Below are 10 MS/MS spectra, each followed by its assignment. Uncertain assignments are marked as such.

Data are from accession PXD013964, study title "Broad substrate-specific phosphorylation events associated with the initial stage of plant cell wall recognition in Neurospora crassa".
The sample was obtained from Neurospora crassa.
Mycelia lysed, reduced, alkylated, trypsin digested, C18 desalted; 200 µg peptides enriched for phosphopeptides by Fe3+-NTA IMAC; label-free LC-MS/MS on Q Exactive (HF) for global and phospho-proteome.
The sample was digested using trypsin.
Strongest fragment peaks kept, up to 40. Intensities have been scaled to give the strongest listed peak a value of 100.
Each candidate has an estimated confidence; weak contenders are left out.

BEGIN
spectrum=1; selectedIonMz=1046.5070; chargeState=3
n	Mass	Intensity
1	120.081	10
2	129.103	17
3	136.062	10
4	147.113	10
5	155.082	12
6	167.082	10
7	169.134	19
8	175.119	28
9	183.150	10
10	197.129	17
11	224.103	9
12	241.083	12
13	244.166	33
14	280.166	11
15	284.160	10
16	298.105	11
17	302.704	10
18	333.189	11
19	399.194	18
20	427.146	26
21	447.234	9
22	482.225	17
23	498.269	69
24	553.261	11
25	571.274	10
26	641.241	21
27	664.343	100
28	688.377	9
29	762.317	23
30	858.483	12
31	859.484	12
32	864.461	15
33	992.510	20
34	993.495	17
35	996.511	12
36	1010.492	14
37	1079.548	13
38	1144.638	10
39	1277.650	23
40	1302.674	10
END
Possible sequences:
1. SPSPGTLANANPGLPVSDTALSGASLPS(ph)PPER (90%)
Modifications: phosphorylation on S28; Measured neutral mass: 3136.499 Da
What each peak is: y1 175.119; y4 498.269; y6 762.317; b11 1010.492; b14 1277.650; y6-H3PO4 664.343; y8-H3PO4 864.461; y10-H3PO4 992.510; y11-H3PO4 1079.548; b2-H2O 167.082; internal-PG 155.082; internal-PV-CO 169.134; internal-PV 197.129; internal-PVS 284.160; internal-PVSDTA 571.274

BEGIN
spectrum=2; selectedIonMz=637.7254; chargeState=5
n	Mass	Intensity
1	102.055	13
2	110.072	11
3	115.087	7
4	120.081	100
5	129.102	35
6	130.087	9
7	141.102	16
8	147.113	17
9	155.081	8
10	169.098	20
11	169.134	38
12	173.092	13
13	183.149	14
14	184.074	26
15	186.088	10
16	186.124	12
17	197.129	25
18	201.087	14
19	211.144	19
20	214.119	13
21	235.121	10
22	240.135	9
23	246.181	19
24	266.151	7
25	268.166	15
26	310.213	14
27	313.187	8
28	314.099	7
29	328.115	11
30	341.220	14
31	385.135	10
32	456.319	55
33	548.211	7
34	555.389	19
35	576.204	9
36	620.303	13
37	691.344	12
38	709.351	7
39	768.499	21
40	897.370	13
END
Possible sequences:
1. ETS(ph)PVAAAPVATVPHTFSPDDFVNVVPIVK (45%)
2. ET(ph)SPVAAAPVATVPHTFSPDDFVNVVPIVK (5%)
3. ETSPVAAAPVATVPHTFS(ph)PDDFVNVVPIVK (5%)
Measured neutral mass: 3183.591 Da
What each peak is for the leading candidate: y1 147.113; y2 246.181; y4 456.319; y5 555.389; y7 768.499; y1-H2O 129.102; y1-NH3 130.087; b5-H2O 576.204; b8-H3PO4 709.351; a1 102.055; internal-AAA 214.119; internal-AAP 240.135; internal-PVA 268.166; internal-VPI 310.213; internal-VNV 313.187; internal-PDD 328.115; Imm-H 110.072; Imm-F 120.081

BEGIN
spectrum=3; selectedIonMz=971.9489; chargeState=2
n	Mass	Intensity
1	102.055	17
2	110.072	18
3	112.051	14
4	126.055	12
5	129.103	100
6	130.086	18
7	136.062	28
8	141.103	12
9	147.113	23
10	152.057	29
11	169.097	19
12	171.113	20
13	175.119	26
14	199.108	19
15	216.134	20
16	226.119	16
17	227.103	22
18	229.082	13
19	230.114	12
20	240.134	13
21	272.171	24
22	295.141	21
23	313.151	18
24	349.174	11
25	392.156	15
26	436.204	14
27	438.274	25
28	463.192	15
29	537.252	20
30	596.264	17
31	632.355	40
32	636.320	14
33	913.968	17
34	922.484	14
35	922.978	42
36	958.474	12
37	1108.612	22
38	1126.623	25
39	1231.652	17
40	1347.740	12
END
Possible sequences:
1. (ac)-ADSKS(ph)TPQALSVVTSSDK (45%)
2. (ac)-ADSKST(ph)PQALSVVTSSDK (40%)
Measured neutral mass: 1941.883 Da
What each peak is for the leading candidate: y1 147.113; y3 349.174; y4 436.204; y5 537.252; y6 636.320; y12 1231.652; b2 229.082; y1-H2O 129.103; y1-NH3 130.086

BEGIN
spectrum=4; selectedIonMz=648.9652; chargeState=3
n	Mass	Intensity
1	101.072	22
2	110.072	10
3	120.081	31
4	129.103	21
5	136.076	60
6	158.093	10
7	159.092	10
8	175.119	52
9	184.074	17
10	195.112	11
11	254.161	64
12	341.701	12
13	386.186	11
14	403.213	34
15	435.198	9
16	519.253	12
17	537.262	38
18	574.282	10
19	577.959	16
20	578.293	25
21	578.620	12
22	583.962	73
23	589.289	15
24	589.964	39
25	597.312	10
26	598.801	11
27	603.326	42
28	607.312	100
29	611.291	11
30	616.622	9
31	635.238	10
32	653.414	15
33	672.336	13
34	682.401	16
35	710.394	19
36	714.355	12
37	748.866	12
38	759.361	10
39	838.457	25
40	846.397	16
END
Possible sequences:
1. AGQRPSLQYSST(ph)WPMR (60%)
2. AGQRPSLQYSS(ph)TWPMR (30%)
3. AGQRPSLQYS(ph)STWPMR (10%)
Measured neutral mass: 1943.874 Da
What each peak is for the leading candidate: y1 175.119; y3 403.213; y4 589.289; b6 597.312; b7 710.394; b8 838.457; y1-NH3 158.093; y3-NH3 386.186; y5-H3PO4 672.336; y6-H3PO4 759.361; y7-H3PO4 846.397; a2 101.072; a7 682.401; Imm-Y 136.076; Imm-W 159.092

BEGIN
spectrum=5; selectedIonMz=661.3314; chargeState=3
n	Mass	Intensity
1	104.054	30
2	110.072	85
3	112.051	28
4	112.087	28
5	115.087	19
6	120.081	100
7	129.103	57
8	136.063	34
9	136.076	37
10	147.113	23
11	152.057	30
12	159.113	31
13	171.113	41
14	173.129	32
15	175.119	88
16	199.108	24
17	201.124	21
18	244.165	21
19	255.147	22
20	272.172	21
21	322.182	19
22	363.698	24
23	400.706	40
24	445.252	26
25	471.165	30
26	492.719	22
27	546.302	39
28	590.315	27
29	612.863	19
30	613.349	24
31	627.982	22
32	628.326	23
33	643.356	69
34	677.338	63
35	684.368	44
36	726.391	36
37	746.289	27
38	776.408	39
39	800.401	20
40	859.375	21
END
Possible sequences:
1. LGGGRIS(ph)PTSSIVSGFNPR (65%)
2. LGGGRISPTS(ph)SIVSGFNPR (10%)
3. LGGGRISPT(ph)SSIVSGFNPR (10%)
4. LGGGRISPTSS(ph)IVSGFNPR (5%)
Measured neutral mass: 1980.972 Da
What each peak is for the leading candidate: y1 175.119; y2 272.172; y6 677.338; y7 776.408; y8²⁺ 445.252; b2 171.113; y2-NH3 255.147; Imm-R-NH3 112.087; Imm-F 120.081

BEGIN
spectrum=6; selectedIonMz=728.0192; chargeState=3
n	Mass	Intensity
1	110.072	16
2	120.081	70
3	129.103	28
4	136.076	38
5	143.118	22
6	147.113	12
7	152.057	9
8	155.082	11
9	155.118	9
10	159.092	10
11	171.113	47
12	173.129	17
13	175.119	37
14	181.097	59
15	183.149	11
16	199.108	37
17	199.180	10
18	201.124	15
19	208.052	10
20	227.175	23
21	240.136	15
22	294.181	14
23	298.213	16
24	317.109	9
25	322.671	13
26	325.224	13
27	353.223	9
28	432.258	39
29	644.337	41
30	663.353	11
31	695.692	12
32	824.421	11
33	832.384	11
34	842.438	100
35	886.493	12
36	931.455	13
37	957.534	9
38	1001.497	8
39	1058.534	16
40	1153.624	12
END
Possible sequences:
1. GLS(ph)INSDYVPTLPTPDLSGR (45%)
2. GLSINS(ph)DYVPTLPTPDLSGR (40%)
Measured neutral mass: 2181.036 Da
What each peak is for the leading candidate: y1 175.119; y4 432.258; y6 644.337; y6²⁺ 322.671; y8 842.438; y11 1153.624; b2 171.113; y8-H2O 824.421; b3-H3PO4 240.136; b4-H3PO4 353.223; b8-H3PO4 832.384; b9-H3PO4 931.455; a2 143.118; internal-LS-CO 173.129; internal-PT-H2O 181.097; internal-PT 199.108; internal-LS 201.124; internal-NSD 317.109; Imm-Y 136.076

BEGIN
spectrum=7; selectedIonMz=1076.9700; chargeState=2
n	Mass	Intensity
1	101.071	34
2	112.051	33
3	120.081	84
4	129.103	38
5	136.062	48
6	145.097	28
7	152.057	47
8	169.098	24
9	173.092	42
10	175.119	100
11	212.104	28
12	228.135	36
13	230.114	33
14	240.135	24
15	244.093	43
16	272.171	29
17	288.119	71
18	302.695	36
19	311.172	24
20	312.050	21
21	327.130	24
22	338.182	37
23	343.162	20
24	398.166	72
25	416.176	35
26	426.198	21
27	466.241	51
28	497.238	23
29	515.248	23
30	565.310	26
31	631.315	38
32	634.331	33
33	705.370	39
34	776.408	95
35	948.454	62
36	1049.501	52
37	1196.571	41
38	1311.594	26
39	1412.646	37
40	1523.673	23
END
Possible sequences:
1. TADAGVQTDFTGDAAS(ph)VQYR (90%)
Modifications: phosphorylation on S16; Measured neutral mass: 2151.925 Da
What each peak is: y1 175.119; y2 338.182; y3 466.241; y4 565.310; b2 173.092; b3 288.119; b5 416.176; b6 515.248; y5-H3PO4 634.331; y6-H3PO4 705.370; y7-H3PO4 776.408; y9-H3PO4 948.454; y10-H3PO4 1049.501; y11-H3PO4 1196.571; y12-H3PO4 1311.594; y13-H3PO4 1412.646; b5-H2O 398.166; b6-H2O 497.238; a2 145.097; internal-QT-H2O 212.104; internal-VQ 228.135; internal-QT 230.114; internal-DAG 244.093; internal-DAGV 343.162; Imm-Q 101.071; Imm-F 120.081

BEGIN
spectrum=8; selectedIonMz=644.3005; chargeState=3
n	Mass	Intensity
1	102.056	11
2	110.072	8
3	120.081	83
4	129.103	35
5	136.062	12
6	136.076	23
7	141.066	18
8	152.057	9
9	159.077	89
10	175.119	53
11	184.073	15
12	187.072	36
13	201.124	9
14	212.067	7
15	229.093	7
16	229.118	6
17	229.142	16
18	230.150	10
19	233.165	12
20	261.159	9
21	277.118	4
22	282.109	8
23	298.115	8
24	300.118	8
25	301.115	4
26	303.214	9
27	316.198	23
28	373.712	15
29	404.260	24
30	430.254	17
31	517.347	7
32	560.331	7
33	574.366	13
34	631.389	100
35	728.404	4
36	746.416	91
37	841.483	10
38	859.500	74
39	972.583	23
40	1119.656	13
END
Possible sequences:
1. DANNS(ph)TEFILDGGITKR (80%)
2. DANNST(ph)EFILDGGITKR (20%)
Measured neutral mass: 1929.880 Da
What each peak is for the leading candidate: y1 175.119; y2 303.214; y3 404.260; y4 517.347; y5 574.366; y6 631.389; y6²⁺ 316.198; y7 746.416; y7²⁺ 373.712; y8 859.500; y8²⁺ 430.254; y9 972.583; y10 1119.656; y10²⁺ 560.331; b2 187.072; b3 301.115; y7-H2O 728.404; y8-H2O 841.483; a2 159.077; internal-LD-CO 201.124; internal-NN 229.093; internal-LD 229.118; internal-TK 230.150; internal-FI-CO 233.165; internal-FI 261.159; internal-EF 277.118; Imm-E 102.056; Imm-F 120.081

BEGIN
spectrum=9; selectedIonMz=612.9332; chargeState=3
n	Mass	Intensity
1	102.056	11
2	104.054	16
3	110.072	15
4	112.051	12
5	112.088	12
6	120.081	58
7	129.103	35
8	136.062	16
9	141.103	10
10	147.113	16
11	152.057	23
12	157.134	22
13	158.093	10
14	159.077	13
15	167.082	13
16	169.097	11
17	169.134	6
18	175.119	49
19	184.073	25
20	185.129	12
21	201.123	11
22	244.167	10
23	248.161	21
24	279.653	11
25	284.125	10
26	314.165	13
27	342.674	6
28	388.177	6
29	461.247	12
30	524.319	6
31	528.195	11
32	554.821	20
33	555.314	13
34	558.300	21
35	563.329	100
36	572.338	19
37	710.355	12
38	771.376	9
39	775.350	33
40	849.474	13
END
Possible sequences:
1. TGFGTLSEMSTS(ph)PSAQR (55%)
2. TGFGTLSEMS(ph)TSPSAQR (15%)
3. TGFGTLS(ph)EMSTSPSAQR (10%)
4. TGFGTLSEMST(ph)SPSAQR (5%)
Measured neutral mass: 1835.778 Da
What each peak is for the leading candidate: y1 175.119; y4 461.247; y5 558.300; y5²⁺ 279.653; b2 159.077; y1-NH3 158.093; y6-H3PO4²⁺ 314.165; Imm-E 102.056; Imm-M 104.054; Imm-R-NH3 112.088; Imm-F 120.081

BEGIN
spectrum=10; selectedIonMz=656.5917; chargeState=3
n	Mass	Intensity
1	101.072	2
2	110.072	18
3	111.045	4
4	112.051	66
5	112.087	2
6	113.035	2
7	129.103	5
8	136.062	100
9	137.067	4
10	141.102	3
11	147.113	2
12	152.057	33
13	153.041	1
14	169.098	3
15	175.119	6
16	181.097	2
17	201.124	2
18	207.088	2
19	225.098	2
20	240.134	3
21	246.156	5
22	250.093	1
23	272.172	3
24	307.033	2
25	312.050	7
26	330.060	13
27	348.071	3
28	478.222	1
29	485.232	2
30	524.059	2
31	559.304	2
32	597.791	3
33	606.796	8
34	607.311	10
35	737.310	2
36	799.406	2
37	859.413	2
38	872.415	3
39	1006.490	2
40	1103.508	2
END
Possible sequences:
1. GGHNTS(ph)PST(ph)PPAEVDDAR (35%)
2. GGHNT(ph)SPST(ph)PPAEVDDAR (25%)
3. GGHNTS(ph)PS(ph)TPPAEVDDAR (10%)
4. GGHNTSPS(ph)T(ph)PPAEVDDAR (5%)
Measured neutral mass: 1966.753 Da
What each peak is for the leading candidate: y1 175.119; y2 246.156; y3²⁺ 181.097; y8 872.415; y9²⁺ 485.232; b5-H2O²⁺ 225.098; Imm-H 110.072; Imm-R-NH3 112.087